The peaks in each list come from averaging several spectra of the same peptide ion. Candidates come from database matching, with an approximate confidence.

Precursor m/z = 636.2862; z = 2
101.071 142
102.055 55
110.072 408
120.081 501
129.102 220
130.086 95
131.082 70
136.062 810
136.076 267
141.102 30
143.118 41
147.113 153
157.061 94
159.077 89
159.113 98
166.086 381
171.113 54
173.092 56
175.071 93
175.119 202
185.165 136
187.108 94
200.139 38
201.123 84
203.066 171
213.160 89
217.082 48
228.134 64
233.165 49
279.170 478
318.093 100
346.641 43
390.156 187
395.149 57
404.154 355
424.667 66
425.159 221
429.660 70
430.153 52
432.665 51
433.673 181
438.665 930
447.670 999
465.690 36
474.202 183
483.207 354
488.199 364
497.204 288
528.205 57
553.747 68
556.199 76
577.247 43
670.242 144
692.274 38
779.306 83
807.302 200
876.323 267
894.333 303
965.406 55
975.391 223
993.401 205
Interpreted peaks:
mz,ion
110.072,immonium H
120.081,immonium F
159.113,int. SV-CO
166.086,y_1+
175.071,a_2+
185.165,int. VL-CO
187.108,int. SV
203.066,b_2+
213.160,int. VL
217.082,int. DT
279.170,y_2+
318.093,b_3+
395.149,b_7-H2O++
404.154,b_7++
438.665,b_8-H2O++
447.670,b_8++
488.199,b_9-H2O++
497.204,b_9++
528.205,a_5+
553.747,b_10++
556.199,b_5+
670.242,b_6+
779.306,a_7+
807.302,b_7+
876.323,b_8-H2O+
894.333,b_8+
965.406,a_9+
975.391,b_9-H2O+
993.401,b_9+
Sequences that fit:
- SDDTHNHSVLF (prob. 99%)
PTMs: none | Chemical formula: C54H78N16O20 | Explained intensity: 64% | Cleavages seen: 8 of 10 | Protein match: Xaa-Pro aminopeptidase (pepP, P15034) | Position in protein: 68-78 | Organism: Escherichia coli | Stretches of unproven order: S1-D2, T4-H5

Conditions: The sample analysed here came from Escherichia coli. The method of fragmentation was HCD.